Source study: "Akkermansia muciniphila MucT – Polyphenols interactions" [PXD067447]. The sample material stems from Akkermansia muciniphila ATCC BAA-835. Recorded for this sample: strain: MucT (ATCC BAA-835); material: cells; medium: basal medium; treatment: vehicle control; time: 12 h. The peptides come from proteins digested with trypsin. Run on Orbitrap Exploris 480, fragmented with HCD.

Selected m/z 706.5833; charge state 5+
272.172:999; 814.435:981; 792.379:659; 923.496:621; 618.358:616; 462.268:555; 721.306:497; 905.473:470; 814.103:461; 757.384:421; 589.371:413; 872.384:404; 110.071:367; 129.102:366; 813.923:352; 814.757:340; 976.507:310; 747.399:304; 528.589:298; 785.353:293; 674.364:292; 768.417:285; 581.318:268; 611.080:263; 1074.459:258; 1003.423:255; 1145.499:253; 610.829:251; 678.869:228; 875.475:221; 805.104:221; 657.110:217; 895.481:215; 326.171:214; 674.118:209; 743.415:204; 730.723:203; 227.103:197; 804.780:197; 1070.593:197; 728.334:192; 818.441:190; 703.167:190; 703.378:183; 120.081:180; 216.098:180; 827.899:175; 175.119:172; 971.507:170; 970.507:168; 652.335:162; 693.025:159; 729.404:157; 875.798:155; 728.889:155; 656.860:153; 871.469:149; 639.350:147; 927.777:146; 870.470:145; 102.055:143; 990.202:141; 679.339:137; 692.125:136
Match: C(+71.04)QRFDLRPIPSEIIAEHLLHIASAEGVSLSR
Estimated probability: 0.70
Runners-up: another sequence or form (0.30)
Precursor neutral mass: 3527.880 Da
Marked peaks:
mz,ion
102.06,immonium E
110.07,immonium H
120.08,immonium F
175.12,y1
462.27,y4
618.36,y6
693.03,b17 3+
721.31,b5
730.72,b18 3+
747.40,y7
757.38,b12 2+
768.42,b19 3+
813.92,b13 2+
814.10,b20 3+
814.44,b20 3+ isotope
818.44,y8
870.47,b14 2+
875.48,b22 3+
895.48,y17 2+
905.47,y9
970.51,b16 2+
976.51,y10